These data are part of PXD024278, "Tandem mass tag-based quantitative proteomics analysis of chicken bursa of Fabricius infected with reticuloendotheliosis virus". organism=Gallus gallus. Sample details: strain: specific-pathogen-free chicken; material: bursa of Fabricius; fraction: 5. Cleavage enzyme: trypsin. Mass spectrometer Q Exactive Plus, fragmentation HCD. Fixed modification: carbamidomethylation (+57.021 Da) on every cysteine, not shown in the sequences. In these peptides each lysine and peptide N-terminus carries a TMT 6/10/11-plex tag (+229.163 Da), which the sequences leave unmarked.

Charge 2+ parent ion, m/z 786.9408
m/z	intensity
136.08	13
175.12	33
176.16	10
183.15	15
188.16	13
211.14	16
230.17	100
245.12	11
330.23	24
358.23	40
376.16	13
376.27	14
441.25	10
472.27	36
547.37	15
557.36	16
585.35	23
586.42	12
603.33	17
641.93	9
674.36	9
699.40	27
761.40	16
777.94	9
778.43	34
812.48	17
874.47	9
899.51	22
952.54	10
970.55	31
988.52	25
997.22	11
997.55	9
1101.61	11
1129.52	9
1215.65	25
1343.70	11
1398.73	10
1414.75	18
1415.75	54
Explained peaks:
y1 175.12
y5 603.33
y6 674.36
y7 761.40
y8 874.47
y9 988.52
y10 1101.61
y11 1215.65
b1 358.23
b2 472.27
b3 585.35
b4 699.40
b5 812.48
b6 899.51
b7 970.55
y2-NH3 245.12
y3-NH3 376.16
b7-H2O 952.54
a1 330.23
a3 557.36
p-H2O++ 777.94
p-NH3++ 778.43
PI-CO internal 183.15
PI internal 211.14
intact tag 230.17
Top candidate: QNINLSAPIMSR (99%)
Theoretical neutral mass: 1571.8657 Da | Intensity explained: 73% | Backbone bonds with an ion: 8 of 11 | Order not fixed by the main ion series: P8-S11